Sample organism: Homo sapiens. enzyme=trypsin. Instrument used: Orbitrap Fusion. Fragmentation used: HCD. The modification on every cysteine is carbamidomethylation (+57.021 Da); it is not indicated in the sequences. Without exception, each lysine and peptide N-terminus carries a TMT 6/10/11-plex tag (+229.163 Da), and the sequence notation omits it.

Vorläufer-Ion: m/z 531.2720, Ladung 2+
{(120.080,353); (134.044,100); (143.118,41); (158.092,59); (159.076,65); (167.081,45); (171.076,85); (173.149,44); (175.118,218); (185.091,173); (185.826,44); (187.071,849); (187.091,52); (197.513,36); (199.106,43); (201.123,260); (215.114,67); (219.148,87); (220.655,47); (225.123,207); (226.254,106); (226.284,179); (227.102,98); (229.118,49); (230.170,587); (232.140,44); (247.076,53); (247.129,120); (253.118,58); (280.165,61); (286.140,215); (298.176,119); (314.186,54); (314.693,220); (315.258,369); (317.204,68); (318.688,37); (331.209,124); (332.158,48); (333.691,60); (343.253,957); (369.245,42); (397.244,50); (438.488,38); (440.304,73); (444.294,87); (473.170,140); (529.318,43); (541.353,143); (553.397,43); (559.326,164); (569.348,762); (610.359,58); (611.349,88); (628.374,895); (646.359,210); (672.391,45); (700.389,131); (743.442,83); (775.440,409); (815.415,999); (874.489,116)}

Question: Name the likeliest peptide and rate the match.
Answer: LPEMDID, probable, 95%

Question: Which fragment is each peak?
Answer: 134.044: y(1) | 247.129: y(2) | 343.253: b(1) | 440.304: b(2) | 569.348: b(3) | 700.389: b(4) | 815.415: b(5) | 229.118: y(2)-H2O | 315.258: a(1) | 541.353: a(3) | 672.391: a(4) | 473.170: int. PEMD | 230.170: intact tag

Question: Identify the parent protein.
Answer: Heat shock 70 kDa protein 4 (HSPA4, P34932), residues 834 to 840.